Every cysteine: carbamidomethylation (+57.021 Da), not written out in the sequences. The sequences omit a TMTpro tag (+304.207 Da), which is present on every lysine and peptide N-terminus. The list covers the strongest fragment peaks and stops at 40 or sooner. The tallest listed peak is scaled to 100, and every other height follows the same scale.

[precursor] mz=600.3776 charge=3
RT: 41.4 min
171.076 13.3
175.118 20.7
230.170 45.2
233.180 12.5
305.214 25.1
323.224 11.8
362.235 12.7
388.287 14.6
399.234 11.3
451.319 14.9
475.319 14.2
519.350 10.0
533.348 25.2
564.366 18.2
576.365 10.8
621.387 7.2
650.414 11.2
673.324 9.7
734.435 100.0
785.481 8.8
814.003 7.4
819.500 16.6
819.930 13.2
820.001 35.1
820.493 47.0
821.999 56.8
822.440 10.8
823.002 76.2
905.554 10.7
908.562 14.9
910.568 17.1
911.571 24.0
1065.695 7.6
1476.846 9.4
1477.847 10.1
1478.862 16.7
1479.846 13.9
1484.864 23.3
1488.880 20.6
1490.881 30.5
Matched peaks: 305.214: tag ion; 362.235: b1; 451.319: y1; 475.319: b2; 533.348: b5²⁺; 564.366: y2; 576.365: b3; 621.387: y3; 734.435: y4; 1065.695: b5
Likeliest peptide: GITGKP[+15.9949]GP[+15.9949]K
Assignment confidence: probable
Modifications: oxidation on P6 and oxidation on P8
Elemental formula: C62[13C]21H142N14[15N]6O22
Theoretical neutral mass: 1798.1134 Da
Mass error: -1.4 ppm
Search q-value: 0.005
Residues whose order the peaks leave open: G4-K5

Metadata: This sample is of Homo sapiens origin. Proteolysis: trypsin. These are HCD spectra acquired on Orbitrap Exploris 480.